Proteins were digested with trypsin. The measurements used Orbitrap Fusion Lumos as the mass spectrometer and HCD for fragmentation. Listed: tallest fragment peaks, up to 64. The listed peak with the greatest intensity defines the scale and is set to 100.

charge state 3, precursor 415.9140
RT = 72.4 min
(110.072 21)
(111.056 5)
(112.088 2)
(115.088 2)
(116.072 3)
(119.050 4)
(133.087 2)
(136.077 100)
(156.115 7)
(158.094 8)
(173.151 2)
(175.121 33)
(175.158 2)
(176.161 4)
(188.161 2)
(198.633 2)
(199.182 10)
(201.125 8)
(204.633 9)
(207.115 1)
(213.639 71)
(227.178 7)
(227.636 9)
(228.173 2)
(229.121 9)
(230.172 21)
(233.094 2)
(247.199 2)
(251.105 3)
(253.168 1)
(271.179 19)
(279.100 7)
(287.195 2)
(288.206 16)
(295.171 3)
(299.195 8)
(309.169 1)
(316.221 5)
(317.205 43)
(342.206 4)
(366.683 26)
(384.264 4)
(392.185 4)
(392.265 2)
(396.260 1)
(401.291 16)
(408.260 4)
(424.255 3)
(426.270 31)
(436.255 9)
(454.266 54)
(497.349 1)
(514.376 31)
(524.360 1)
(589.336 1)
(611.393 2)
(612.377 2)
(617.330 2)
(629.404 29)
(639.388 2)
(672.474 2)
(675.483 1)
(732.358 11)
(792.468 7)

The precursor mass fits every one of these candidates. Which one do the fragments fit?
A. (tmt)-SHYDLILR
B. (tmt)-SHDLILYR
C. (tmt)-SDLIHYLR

The peptide is (tmt)-SHYDLILR (A).

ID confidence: very strong, 99%
Peak identities: 110.072 imm H; 112.088 imm R-NH3; 136.077 imm Y; 158.094 y1-NH3; 175.121 y1; 199.182 int. LI-CO; 201.125 int. DL-CO; 227.178 int. LI; 227.636 b2²⁺; 229.121 int. DL; 230.172 whole tag; 251.105 int. YD-CO; 271.179 y2-NH3; 279.100 int. YD; 288.206 y2; 309.169 b3²⁺; 317.205 b1; 342.206 int. DLI; 366.683 b4²⁺; 384.264 y3-NH3; 392.185 int. YDL; 401.291 y3; 426.270 a2; 436.255 b2-H2O; 454.266 b2; 497.349 y4-NH3; 514.376 y4; 589.336 a3; 611.393 y5-H2O; 612.377 y5-NH3; 617.330 b3; 629.404 y5; 732.358 b4; 792.468 y6